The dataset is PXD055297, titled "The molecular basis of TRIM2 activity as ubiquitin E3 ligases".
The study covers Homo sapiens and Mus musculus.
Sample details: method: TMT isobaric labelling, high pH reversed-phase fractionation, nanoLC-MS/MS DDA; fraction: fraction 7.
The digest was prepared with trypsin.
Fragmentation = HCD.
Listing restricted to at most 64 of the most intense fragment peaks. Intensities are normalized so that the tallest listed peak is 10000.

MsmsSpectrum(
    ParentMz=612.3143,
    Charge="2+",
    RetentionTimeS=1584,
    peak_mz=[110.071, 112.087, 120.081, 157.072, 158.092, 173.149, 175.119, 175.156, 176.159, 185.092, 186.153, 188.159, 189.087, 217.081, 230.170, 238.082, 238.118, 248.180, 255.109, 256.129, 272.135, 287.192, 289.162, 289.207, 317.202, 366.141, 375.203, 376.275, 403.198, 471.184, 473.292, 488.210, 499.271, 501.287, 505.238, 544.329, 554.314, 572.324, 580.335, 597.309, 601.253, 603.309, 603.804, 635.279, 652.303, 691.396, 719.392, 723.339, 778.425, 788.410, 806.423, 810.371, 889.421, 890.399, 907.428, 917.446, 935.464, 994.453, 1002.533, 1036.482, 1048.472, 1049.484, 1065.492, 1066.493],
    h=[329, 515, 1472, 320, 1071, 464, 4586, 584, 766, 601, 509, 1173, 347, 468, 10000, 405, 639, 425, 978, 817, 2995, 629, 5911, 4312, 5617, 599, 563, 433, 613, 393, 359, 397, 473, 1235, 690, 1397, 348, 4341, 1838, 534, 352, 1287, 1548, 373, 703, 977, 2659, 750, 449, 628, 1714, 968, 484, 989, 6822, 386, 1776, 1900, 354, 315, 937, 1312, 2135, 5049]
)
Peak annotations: {"112.087": "imm(R-NH3)", "120.081": "imm(F)", "158.092": "y1-NH3", "175.119": "y1", "185.092": "int. PS", "189.087": "int. SE-CO", "217.081": "int. SE", "230.170": "whole tag", "238.118": "int. PSA-H2O", "256.129": "int. PSA", "272.135": "y2-NH3", "289.162": "y2", "289.207": "a1", "317.202": "b1", "403.198": "int. PSAF", "473.292": "a3", "488.210": "y4-NH3", "501.287": "b3", "505.238": "y4", "544.329": "a4", "554.314": "b4-H2O", "572.324": "b4", "603.309": "parent-H2O++", "603.804": "parent-NH3++", "635.279": "y5-NH3", "652.303": "y5", "691.396": "a5", "719.392": "b5", "723.339": "y6", "778.425": "a6", "788.410": "b6-H2O", "806.423": "b6", "810.371": "y7", "889.421": "y8-H2O", "890.399": "y8-NH3", "907.428": "y8", "935.464": "b7"}
First choice: [TMT6plex]-SPSAFSENR
Probability correct: 0.99
Other candidates: -
Modifications: a TMT 6/10/11-plex tag on the N-terminus
Formula: C49[13C]4H83N14[15N]O18
Monoisotopic mass: 1222.6145 Da
Mass error: -0.4 ppm
Bond coverage: 8 of 8
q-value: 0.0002
Protein: Rab11 family-interacting protein 2 (Rab11fip2, G3XA57)
Protein positions: 388-396
Neutral mass: 1222.614 Da
Residues whose order the peaks leave open: none